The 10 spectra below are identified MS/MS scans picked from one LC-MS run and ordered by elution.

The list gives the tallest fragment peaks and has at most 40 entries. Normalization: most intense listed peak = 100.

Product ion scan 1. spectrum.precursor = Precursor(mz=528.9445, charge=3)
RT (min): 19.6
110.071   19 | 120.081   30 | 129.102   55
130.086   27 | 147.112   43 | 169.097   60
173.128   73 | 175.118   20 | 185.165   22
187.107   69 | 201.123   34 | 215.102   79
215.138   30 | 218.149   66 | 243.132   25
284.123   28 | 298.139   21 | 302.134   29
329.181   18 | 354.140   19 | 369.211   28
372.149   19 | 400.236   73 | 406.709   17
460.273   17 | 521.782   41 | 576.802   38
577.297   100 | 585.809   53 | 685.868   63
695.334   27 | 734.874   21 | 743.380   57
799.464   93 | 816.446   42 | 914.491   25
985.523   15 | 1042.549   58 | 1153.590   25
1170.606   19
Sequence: VDSIQGADPNKLEAK
Confidence in the match: 0.99
Bond coverage: 11 of 14; Neutral mass: 1583.812 Da
Annotated peaks:
y_1-H2O	129.102
y_1-NH3	130.086
y_1	147.112
a_2	187.107
y_2-NH3	201.123
b_2	215.102
int. LE-CO	215.138
y_2	218.149
int. LE	243.132
b_3-H2O	284.123
b_3	302.134
y_3-H2O	329.181
int. QGAD	372.149
y_7^2	400.236
y_4	460.273
y_10^2	521.782
y_11-H2O^2	576.802
y_11-NH3^2	577.297
y_11^2	585.809
y_13^2	685.868
y_14^2	743.380
y_7	799.464
y_8	914.491
y_9	985.523
y_10	1042.549
y_11-NH3	1153.590
y_11	1170.606

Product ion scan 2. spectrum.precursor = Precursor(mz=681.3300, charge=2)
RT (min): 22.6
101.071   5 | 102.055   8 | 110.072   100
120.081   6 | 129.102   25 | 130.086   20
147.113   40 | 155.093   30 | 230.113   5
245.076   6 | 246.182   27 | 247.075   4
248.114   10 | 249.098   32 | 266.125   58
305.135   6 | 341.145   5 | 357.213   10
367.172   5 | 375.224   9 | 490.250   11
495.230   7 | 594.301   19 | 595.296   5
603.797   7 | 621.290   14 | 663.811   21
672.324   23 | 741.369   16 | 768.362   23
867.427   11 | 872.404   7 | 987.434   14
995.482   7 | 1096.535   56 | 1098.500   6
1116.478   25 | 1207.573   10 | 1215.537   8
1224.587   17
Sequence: HQTQVFMDEVK
Confidence in the match: 0.99
Bond coverage: 10 of 10; Neutral mass: 1360.645 Da
Annotated peaks:
imm. Q	101.071
imm. E	102.055
imm. H	110.072
imm. F	120.081
y_1-H2O	129.102
y_1-NH3	130.086
y_1	147.113
int. QT	230.113
int. DE	245.076
y_2	246.182
int. MD	247.075
b_2-H2O	248.114
b_2-NH3	249.098
b_2	266.125
y_3-H2O	357.213
b_3	367.172
y_3	375.224
y_4	490.250
b_4	495.230
b_5	594.301
y_10-H2O^2	603.797
y_5	621.290
parent-H2O^2	672.324
b_6	741.369
y_6	768.362
y_7	867.427
b_7	872.404
b_8	987.434
y_8	995.482
y_9	1096.535
b_9	1116.478
y_10-NH3	1207.573
b_10	1215.537
y_10	1224.587

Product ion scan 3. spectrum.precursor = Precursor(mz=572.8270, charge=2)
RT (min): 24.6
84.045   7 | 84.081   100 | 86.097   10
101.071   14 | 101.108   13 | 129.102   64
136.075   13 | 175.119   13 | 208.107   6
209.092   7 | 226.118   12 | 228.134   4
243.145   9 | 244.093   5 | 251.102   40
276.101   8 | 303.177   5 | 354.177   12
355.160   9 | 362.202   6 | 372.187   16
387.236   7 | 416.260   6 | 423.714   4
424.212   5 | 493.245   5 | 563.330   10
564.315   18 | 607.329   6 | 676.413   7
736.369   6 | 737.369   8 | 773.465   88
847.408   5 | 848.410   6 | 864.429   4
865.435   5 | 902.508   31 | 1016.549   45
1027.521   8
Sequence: KNEPLFLQR
Confidence in the match: 0.99
Bond coverage: 8 of 8; Neutral mass: 1143.639 Da
Annotated peaks:
imm. E-H2O	84.045
imm. K-NH3	84.081
imm. L/I	86.097
imm. Q	101.071
a_1	101.108
y_1	175.119
b_2-NH3	226.118
b_2	243.145
int. NE	244.093
y_2	303.177
b_3-H2O	354.177
b_3-NH3	355.160
b_3	372.187
y_6^2	387.236
y_3	416.260
y_4	563.330
parent-NH3^2	564.315
y_5	676.413
y_6	773.465
y_7	902.508
y_8	1016.549

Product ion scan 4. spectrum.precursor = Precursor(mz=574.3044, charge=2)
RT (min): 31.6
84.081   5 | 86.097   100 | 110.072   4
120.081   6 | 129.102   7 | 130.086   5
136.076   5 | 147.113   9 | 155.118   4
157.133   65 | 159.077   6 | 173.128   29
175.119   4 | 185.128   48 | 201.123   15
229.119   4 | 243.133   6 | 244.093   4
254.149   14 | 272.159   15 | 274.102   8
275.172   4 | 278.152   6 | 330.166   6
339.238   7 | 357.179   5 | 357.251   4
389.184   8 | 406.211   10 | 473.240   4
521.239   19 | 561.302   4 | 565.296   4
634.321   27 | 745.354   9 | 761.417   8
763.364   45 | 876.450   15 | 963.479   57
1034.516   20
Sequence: LASLELDQMK
Confidence in the match: 0.99
Bond coverage: 9 of 9; Neutral mass: 1146.594 Da
Annotated peaks:
imm. K-NH3	84.081
imm. L/I	86.097
y_1-H2O	129.102
y_1-NH3	130.086
y_1	147.113
a_2	157.133
int. AS	159.077
int. SL-CO	173.128
b_2	185.128
int. SL	201.123
int. LD	229.119
int. LE	243.133
int. DQ	244.093
b_3-H2O	254.149
b_3	272.159
y_2	278.152
int. SLE	330.166
int. LDQ	357.179
y_3-NH3	389.184
y_3	406.211
y_8-H2O^2	473.240
y_4	521.239
parent-H2O^2	565.296
y_5	634.321
y_6-H2O	745.354
y_6	763.364
y_7	876.450
y_8	963.479
y_9	1034.516

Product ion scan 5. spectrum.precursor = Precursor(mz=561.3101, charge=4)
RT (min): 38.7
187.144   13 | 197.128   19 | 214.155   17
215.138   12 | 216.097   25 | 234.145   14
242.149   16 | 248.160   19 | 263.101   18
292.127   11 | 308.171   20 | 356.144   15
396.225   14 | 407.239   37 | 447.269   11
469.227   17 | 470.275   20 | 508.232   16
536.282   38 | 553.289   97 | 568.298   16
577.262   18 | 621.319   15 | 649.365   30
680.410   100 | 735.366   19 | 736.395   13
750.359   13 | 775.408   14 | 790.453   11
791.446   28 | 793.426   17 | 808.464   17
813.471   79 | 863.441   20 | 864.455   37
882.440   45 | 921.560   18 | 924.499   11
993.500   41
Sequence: GIHVEVSAAELNTLQPIHVSK
Confidence in the match: 0.99
Bond coverage: 11 of 20; Neutral mass: 2241.211 Da
Annotated peaks:
int. TL-CO	187.144
int. TL-H2O	197.128
int. LQ-CO	214.155
int. TL	215.138
int. NT	216.097
y_2	234.145
int. LQ	242.149
b_3	308.171
y_7-NH3^2	396.225
b_4	407.239
int. PIHV	447.269
y_4	470.275
b_5	536.282
y_6	680.410
b_8-H2O	775.408
y_7-H2O	790.453
y_7-NH3	791.446
b_8	793.426
y_7	808.464
b_9	864.455
y_8	921.560
b_10	993.500

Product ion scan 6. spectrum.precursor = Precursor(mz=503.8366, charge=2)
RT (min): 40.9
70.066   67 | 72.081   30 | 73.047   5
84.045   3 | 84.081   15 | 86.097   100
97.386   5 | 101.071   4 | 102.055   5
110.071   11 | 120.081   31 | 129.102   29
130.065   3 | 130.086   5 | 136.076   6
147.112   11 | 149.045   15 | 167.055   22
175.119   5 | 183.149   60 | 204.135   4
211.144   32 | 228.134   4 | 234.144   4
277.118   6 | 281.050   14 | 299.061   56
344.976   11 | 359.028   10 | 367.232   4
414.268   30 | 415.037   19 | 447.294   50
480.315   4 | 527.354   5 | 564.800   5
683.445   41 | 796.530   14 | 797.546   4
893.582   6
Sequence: IPIGVLPLGK
Confidence in the match: 0.98
Bond coverage: 7 of 9; Neutral mass: 1005.659 Da
Annotated peaks:
imm. P	70.066
imm. V	72.081
imm. K-NH3	84.081
imm. L/I	86.097
y_1-H2O	129.102
y_1-NH3	130.086
y_1	147.112
a_2	183.149
y_2	204.135
b_2	211.144
int. PIGV	367.232
y_4	414.268
y_9^2	447.294
b_5	480.315
y_5	527.354
y_7	683.445
y_8	796.530
y_9	893.582

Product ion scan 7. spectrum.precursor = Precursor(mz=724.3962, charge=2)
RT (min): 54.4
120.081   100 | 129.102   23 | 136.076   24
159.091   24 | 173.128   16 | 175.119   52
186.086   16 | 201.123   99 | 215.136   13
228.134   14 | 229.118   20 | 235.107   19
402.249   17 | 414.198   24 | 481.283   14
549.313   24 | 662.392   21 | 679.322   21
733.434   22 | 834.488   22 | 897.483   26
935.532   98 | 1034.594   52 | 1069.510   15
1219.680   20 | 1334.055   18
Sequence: DIGQVTTALFGLGR
Confidence in the match: 0.99
Bond coverage: 9 of 13; Neutral mass: 1446.778 Da
Annotated peaks:
imm. F	120.081
y_1	175.119
int. GQ	186.086
a_2	201.123
int. QV	228.134
b_2	229.118
y_4	402.249
b_4	414.198
y_5	549.313
y_6	662.392
y_7	733.434
y_8	834.488
y_9	935.532
y_10	1034.594
y_12	1219.680

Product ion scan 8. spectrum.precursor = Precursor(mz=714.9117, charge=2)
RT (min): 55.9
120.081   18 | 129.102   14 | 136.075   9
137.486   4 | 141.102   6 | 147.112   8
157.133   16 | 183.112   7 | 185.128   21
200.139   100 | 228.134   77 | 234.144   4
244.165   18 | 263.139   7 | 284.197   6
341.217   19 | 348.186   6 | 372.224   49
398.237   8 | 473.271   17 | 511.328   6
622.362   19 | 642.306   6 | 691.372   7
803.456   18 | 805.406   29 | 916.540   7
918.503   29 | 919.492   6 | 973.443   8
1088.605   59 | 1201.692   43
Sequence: NIIGLLNAFTPQK
Confidence in the match: 0.99
Bond coverage: 8 of 12; Neutral mass: 1427.809 Da
Annotated peaks:
imm. F	120.081
y_1-H2O	129.102
y_1	147.112
a_2	200.139
b_2	228.134
int. IIG	284.197
b_3	341.217
y_3	372.224
b_4	398.237
y_4	473.271
b_5	511.328
y_6	691.372
y_8	918.503
y_10	1088.605
y_11	1201.692

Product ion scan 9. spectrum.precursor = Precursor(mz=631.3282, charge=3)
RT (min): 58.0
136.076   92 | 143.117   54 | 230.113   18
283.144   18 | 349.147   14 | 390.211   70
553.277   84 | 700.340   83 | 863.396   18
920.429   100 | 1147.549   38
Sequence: AVFSNLIGGIGYFYGASR
Confidence in the match: 0.90
Bond coverage: 6 of 17; Neutral mass: 1890.963 Da
Annotated peaks:
imm. Y	136.076
a_2	143.117
y_4	390.211
y_5	553.277
y_6	700.340
y_7	863.396
y_8	920.429
y_11	1147.549

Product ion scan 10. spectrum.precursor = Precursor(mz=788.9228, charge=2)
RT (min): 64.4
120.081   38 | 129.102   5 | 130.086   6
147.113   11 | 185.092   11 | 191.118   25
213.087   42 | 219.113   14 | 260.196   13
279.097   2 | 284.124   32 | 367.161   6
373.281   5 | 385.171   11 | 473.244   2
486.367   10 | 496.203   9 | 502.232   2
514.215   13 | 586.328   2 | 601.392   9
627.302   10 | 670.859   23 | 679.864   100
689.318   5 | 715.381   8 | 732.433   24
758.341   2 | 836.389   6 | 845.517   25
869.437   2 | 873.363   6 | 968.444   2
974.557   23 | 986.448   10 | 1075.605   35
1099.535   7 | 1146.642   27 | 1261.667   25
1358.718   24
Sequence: FAPDATEIMDLLLK
Confidence in the match: 0.90
Bond coverage: 13 of 13; Neutral mass: 1575.831 Da
Annotated peaks:
imm. F	120.081
y_1-H2O	129.102
y_1-NH3	130.086
y_1	147.113
int. PD-CO	185.092
a_2	191.118
int. PD	213.087
b_2	219.113
y_2	260.196
int. APD	284.124
y_3	373.281
int. PDAT	385.171
int. IMDL	473.244
y_4	486.367
b_5	502.232
int. PDATE	514.215
y_5	601.392
int. PDATEI	627.302
y_12-H2O^2	670.859
y_12^2	679.864
y_13^2	715.381
y_6	732.433
y_7	845.517
y_8	974.557
y_9	1075.605
y_10	1146.642
y_11	1261.667
y_12	1358.718

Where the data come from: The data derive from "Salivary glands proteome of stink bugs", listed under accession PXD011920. Digestion: trypsin. The mass spectrometer used for acquisition was Q Exactive Plus.